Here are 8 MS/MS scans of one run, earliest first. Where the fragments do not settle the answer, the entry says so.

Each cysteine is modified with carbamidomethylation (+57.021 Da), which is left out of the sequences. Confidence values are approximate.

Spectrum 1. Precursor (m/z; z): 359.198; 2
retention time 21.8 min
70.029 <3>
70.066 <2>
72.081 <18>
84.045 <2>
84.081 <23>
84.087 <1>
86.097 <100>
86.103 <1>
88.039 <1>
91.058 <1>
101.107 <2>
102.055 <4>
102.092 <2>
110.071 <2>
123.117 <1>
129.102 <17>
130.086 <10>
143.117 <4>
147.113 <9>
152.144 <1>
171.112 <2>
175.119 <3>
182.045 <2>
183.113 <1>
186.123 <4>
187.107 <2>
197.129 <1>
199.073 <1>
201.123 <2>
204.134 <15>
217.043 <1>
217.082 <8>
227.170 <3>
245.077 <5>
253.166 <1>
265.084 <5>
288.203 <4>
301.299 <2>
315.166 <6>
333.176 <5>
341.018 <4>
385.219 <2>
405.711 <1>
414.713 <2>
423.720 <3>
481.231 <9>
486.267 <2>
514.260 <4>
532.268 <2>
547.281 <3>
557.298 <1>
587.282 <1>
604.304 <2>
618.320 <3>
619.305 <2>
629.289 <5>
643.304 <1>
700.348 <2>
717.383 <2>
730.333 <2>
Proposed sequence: not identified

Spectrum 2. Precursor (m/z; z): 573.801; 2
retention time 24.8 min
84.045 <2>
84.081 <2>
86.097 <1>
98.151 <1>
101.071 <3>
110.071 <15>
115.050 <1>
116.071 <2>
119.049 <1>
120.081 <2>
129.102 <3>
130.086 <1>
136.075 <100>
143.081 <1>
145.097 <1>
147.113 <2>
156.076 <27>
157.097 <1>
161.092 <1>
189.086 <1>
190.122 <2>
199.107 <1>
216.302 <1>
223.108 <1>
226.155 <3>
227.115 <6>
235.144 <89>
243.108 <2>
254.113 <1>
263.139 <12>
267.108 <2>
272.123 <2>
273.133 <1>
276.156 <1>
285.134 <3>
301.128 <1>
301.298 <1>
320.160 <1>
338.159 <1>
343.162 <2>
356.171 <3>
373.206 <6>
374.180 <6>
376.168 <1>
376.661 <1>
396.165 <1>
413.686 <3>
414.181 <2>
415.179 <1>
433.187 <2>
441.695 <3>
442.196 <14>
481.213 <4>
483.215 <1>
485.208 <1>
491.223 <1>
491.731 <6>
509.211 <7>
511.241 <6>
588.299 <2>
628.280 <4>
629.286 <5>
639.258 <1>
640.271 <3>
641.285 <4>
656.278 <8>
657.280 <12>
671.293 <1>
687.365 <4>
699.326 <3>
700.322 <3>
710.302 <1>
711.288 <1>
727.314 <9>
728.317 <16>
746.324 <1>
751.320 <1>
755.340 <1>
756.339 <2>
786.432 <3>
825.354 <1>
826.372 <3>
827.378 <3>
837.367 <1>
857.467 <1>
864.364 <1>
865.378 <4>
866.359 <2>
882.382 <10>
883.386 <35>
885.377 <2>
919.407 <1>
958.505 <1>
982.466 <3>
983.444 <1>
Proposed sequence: STTAVVTNPKE [moderate, 80%]
Marked peaks: 84.045: immonium E-H2O | 84.081: immonium K-NH3 | 161.092: a(2) | 189.086: b(2) | 272.123: b(3)-H2O | 276.156: y(2) | 343.162: b(4)-H2O | 373.206: y(3) | 588.299: y(5) | 687.365: y(6) | 786.432: y(7) | 857.467: y(8) | 958.505: y(9)

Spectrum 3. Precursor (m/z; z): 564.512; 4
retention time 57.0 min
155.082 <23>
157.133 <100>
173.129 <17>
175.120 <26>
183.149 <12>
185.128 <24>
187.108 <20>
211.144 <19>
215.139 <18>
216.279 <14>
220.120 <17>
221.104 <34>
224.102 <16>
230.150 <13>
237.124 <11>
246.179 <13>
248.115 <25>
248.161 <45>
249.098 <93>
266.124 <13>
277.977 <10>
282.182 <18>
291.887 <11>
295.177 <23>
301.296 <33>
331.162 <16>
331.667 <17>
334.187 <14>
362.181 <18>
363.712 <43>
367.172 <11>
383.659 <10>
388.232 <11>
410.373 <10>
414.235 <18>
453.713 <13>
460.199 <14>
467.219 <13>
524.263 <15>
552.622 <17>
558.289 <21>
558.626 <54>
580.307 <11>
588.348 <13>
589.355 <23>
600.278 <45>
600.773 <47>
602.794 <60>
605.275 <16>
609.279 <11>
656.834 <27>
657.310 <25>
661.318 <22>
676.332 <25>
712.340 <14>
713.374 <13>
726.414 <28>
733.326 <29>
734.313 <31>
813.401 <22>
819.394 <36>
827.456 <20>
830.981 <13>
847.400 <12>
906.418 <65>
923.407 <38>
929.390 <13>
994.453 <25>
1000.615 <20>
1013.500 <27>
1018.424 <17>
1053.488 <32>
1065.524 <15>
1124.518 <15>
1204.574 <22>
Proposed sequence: ALTSDNHGATYAFSGTHYWR [high, 90%]
Marked peaks: 157.133: a(2) | 175.120: y(1) | 185.128: b(2) | 266.124: internal HGA | 331.162: y(4) 2+ | 367.172: internal HGAT | 453.713: y(7) 2+ | 524.263: y(3) | 661.318: y(4) | 819.394: y(6) | 906.418: y(7) | 1053.488: y(8) | 1124.518: y(9)

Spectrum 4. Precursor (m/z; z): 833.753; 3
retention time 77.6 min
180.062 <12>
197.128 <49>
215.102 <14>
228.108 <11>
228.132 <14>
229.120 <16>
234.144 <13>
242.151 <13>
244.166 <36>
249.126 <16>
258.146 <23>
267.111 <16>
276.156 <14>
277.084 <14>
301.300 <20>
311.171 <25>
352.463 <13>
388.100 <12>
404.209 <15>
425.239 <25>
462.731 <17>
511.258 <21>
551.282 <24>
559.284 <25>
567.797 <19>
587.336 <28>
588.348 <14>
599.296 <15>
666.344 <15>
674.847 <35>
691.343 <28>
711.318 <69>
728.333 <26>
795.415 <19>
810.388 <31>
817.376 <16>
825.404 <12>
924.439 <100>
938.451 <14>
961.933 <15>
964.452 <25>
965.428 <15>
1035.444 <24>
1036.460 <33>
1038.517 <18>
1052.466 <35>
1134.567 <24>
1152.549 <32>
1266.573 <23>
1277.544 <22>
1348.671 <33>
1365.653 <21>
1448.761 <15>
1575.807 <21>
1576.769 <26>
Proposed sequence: PVNTFVHEPLVDVQNVCFQEK [very high, 99%]
Marked peaks: 197.128: b(2) | 215.102: internal VD | 228.132: internal VQ | 258.146: y(2)-H2O | 276.156: y(2) | 311.171: b(3) | 404.209: y(3) | 425.239: internal PLVD | 462.731: b(8) 2+ | 511.258: b(9) 2+ | 551.282: y(4) | 559.284: b(5) | 567.797: b(10) 2+ | 666.344: b(12)-NH3 2+ | 674.847: b(12) 2+ | 711.318: y(5) | 795.415: b(7) | 810.388: y(6) | 924.439: y(7) | 1035.444: y(8)-NH3 | 1052.466: y(8) | 1266.573: y(10) | 1348.671: b(12) | 1365.653: y(11) | 1575.807: b(14)

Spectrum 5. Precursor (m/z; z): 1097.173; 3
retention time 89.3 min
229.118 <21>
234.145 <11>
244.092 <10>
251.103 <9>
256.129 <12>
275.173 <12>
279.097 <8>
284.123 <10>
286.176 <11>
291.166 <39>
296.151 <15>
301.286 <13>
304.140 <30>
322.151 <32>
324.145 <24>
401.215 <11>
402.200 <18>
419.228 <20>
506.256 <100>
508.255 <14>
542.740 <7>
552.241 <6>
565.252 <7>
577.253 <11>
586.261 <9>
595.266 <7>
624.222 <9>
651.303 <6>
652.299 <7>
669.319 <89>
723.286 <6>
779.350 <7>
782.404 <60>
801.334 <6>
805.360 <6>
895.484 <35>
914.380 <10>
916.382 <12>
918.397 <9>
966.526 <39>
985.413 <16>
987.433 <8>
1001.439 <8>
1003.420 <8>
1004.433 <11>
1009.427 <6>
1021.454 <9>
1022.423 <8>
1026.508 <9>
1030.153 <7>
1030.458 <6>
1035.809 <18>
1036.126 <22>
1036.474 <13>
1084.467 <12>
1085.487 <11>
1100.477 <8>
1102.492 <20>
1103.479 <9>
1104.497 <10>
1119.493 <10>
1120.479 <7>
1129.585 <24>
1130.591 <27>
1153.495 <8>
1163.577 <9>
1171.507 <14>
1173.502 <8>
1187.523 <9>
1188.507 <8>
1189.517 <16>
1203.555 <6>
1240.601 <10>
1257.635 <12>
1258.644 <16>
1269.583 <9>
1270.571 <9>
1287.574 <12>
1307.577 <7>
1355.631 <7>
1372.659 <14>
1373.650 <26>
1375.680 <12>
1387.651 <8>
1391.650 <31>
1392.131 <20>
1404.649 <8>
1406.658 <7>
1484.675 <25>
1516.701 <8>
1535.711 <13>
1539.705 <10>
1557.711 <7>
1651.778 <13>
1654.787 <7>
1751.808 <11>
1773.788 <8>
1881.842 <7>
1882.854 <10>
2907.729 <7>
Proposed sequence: SPHWGSTYSVSVVETDYDQYALLYSQGSK with a sodium ion in place of a proton (+21.982 Da) (unlocalised) [high, 90%]
Marked peaks: 229.118: internal VE | 234.145: y(2) | 244.092: internal DQ | 251.103: internal YS | 279.097: internal YD | 286.176: internal VSV | 291.166: y(3) | 296.151: internal HW-CO | 304.140: b(3)-H2O | 322.151: b(3) | 324.145: internal HW | 401.215: y(4)-H2O | 402.200: y(4)-NH3 | 419.228: y(4) | 506.256: y(5) | 542.740: b(10)-H2O 2+ | 565.252: b(5) | 586.261: b(11)-H2O 2+ | 595.266: b(11) 2+ | 651.303: y(6)-H2O | 652.299: y(6)-NH3 | 669.319: y(6) | 782.404: y(7) | 895.484: y(8) | 916.382: b(8) | 966.526: y(9) | 985.413: b(9)-H2O | 1001.439: y(17) 2+ | 1003.420: b(9) | 1035.809: y(27) 3+ | 1084.467: b(10)-H2O | 1085.487: y(19)-H2O 2+ | 1102.492: b(10) | 1129.585: y(10) | 1130.591: y(10) 13C | 1153.495: b(20)-H2O 2+ | 1171.507: b(11)-H2O | 1189.517: b(11) | 1240.601: y(11)-NH3 | 1257.635: y(11) | 1258.644: y(11) 13C | 1270.571: b(12)-H2O | 1355.631: y(12)-NH3 | 1372.659: y(12) | 1387.651: b(13) | 1391.650: y(25) 2+ | 1484.675: y(26) 2+ | 1516.701: b(14) | 1535.711: y(13) | 1773.788: y(15)

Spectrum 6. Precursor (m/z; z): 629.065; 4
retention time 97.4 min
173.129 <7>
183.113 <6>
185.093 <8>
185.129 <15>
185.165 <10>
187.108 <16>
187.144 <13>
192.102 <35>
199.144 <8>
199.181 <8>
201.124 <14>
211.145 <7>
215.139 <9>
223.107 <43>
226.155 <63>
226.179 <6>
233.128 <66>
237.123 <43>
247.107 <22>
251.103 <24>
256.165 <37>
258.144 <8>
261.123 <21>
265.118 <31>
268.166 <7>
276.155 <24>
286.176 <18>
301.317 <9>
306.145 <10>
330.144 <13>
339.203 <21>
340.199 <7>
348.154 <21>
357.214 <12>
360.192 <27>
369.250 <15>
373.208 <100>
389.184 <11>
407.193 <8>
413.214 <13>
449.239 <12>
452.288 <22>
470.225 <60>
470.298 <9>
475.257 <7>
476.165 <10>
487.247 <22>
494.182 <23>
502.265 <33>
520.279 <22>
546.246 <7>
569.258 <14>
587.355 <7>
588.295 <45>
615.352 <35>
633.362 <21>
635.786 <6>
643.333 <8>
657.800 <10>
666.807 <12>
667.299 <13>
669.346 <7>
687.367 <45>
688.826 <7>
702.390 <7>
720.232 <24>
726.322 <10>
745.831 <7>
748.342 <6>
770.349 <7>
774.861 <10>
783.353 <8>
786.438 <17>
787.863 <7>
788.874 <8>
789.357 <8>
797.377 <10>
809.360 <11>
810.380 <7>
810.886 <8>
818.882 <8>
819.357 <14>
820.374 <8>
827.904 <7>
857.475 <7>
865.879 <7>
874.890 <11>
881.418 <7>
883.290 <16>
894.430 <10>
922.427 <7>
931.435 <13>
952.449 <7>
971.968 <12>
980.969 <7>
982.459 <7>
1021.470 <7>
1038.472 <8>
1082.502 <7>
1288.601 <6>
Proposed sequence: unidentified

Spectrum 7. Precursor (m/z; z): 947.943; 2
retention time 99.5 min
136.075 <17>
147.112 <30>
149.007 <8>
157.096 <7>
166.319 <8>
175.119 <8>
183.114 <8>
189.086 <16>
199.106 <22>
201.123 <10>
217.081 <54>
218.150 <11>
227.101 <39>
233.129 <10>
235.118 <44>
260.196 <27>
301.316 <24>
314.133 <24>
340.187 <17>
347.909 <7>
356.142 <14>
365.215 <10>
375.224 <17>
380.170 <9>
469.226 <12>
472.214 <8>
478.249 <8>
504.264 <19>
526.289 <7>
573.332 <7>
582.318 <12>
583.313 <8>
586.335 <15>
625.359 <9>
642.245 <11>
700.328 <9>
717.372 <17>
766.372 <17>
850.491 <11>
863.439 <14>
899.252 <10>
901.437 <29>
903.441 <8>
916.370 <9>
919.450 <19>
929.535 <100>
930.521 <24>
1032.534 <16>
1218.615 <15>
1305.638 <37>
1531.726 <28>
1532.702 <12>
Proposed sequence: SEFPESWLW(+15.99)NVEDLK [moderate, 75%]
Marked peaks: 147.112: y(1) | 189.086: a(2) | 217.081: b(2) | 260.196: y(2) | 314.133: internal PES | 375.224: y(3) | 504.264: y(4) | 717.372: y(6) | 766.372: y(12) 2+ | 901.437: y(7)-H2O | 919.450: y(7) | 1032.534: y(8) | 1218.615: y(9) | 1305.638: y(10) | 1531.726: y(12)

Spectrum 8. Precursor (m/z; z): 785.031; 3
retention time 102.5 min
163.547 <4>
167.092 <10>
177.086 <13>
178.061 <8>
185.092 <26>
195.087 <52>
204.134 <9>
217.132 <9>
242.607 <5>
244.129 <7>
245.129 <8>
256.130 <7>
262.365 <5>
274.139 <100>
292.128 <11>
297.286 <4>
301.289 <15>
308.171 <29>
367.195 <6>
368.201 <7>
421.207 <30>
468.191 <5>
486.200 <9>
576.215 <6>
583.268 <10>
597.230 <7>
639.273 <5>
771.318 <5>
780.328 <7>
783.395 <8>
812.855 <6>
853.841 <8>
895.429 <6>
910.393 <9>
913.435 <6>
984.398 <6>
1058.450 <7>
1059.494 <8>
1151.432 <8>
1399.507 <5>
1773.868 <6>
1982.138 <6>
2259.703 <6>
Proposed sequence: GHIYQGSEADSVFSGFLIFPSA + an aluminium ion in place of three protons (+23.958 Da) (site open) [low, 40%]
Marked peaks: 167.092: a(2) | 177.086: y(2) | 185.092: internal PS | 195.087: b(2) | 217.132: internal FP-CO | 245.129: internal FP | 256.130: y(3)-H2O | 274.139: y(3) | 292.128: internal YQ | 308.171: b(3) | 421.207: y(4) | 576.215: b(11)-H2O 2+ | 771.318: b(15)-H2O 2+ | 910.393: b(17) 2+ | 1151.432: b(11)-H2O

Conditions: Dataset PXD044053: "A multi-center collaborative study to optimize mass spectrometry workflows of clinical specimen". The sample comes from Homo sapiens. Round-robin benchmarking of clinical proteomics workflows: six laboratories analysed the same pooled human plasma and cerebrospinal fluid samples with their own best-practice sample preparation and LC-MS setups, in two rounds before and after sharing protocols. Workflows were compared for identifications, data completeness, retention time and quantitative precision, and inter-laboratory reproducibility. Digest: trypsin. How were the ions fragmented? By HCD.